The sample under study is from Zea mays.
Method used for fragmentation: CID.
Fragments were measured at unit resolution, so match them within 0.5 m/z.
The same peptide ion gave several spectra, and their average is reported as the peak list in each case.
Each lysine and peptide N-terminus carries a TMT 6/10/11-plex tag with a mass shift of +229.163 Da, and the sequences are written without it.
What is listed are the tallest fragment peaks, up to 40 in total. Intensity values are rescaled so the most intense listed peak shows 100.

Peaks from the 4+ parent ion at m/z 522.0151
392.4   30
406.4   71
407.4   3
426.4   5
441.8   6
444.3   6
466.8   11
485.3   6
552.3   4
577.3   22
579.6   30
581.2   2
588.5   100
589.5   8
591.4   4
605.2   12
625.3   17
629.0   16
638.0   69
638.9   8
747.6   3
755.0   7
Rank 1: M[+15.9949]LSPHVLGEDHYNTAR (fairly high, 90%)
Modified residues: oxidation on M1
Molecular formula: C87[13C]4H142N25[15N]O28S
Calculated mass: 2084.0312 Da
Share of listed intensity explained: 69%
Cleavages seen: 4 of 15
Protein match: ATP synthase subunit beta, mitochondrial (ATPB, P19023)
Protein's organism: Zea mays
Order not fixed by the main ion series: M1-S3, P4-H5, L7-E9, D10-R16
Ions assigned: b5++ = 406.4; y4-NH3 = 444.3; b3 = 577.3; y10++ = 588.5; b9++ = 605.2; y11-H2O++ = 629.0; y11++ = 638.0; y13++ = 755.0